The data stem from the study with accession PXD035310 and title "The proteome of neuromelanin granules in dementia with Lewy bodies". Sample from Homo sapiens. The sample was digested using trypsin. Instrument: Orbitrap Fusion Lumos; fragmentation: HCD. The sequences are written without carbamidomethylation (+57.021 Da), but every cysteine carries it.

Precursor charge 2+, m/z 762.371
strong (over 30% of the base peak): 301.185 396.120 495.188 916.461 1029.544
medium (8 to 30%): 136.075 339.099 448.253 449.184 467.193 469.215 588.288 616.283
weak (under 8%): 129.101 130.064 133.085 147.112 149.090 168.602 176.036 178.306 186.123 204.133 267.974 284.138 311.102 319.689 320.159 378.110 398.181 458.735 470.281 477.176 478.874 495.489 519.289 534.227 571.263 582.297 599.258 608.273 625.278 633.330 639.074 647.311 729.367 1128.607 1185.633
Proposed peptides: {"(+27.99)-M(+15.99)YGVLPWNAFPGK": 0.90}
Modifications: formylation on the N-terminus and oxidation on M1
Formula: C73H102N16O18S
Calculated monoisotopic mass: 1522.7279 Da
Intensity explained: 84%
Cleavages seen: 11 of 12
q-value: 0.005
Protein: Myelin proteolipid protein (PLP1, P60201)
Taxon: Homo sapiens
Precursor neutral mass: 1522.727 Da
Residues the ladder does not order: P6-W7
Marked peaks: y1-H2O at 129.101 | Imm-Y at 136.075 | y1 at 147.112 | b1 at 176.036 | y2-H2O at 186.123 | y2 at 204.133 | internal PW at 284.138 | y3 at 301.185 | a2 at 311.102 | internal YGV at 320.159 | b2 at 339.099 | b3-H2O at 378.110 | b3 at 396.120 | internal PWN at 398.181 | y4 at 448.253 | y8++ at 458.735 | a4 at 467.193 | internal PWNA at 469.215 | b4-H2O at 477.176 | b4 at 495.188 | y5 at 519.289 | b5 at 608.273 | internal PWNAF at 616.283 | y6 at 633.330 | y8 at 916.461 | y9 at 1029.544 | y10 at 1128.607 | y11 at 1185.633